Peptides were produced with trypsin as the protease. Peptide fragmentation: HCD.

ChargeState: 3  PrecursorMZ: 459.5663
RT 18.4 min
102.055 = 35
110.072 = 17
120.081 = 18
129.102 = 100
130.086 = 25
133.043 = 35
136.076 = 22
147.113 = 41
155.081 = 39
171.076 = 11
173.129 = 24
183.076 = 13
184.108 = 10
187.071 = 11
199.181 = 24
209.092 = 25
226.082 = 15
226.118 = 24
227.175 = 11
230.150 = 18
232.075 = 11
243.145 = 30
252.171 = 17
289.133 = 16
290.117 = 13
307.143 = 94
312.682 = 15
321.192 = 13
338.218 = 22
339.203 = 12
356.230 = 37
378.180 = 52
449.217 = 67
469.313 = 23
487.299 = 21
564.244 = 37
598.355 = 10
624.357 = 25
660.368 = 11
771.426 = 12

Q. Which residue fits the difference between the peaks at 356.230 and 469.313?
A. The residue mass of leucine or isoleucine (L/I) is 113.084, which matches the gap of 113.083.

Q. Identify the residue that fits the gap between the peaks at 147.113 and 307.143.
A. The peaks are 160.030 apart, matching cysteine (C) with carbamidomethylation with residue mass 160.031.

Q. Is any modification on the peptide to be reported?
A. Yes, namely carbamidomethylation on C11.

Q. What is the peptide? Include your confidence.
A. NKLIENTDAAC[Carbamidomethyl]K (confidence 99%)

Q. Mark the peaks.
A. 102.055 imm(E), 129.102 y1-H2O, 130.086 y1-NH3, 133.043 imm(C(cam)), 147.113 y1, 187.071 int(DA), 199.181 int(LI-CO), 226.118 b2-NH3, 227.175 int(LI), 232.075 int(AC[Carbamidomethyl]), 243.145 b2, 289.133 y2-H2O, 290.117 y2-NH3, 307.143 y2, 338.218 b3-H2O, 339.203 b3-NH3, 356.230 b3, 378.180 y3, 449.217 y4, 469.313 b4, 564.244 y5, 598.355 b5

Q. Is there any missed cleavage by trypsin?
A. Missed cleavage count: 1; located after K2.

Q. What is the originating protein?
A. Glutathione S-transferase kappa 1 (Gstk1, Q9DCM2), residues 166 to 177.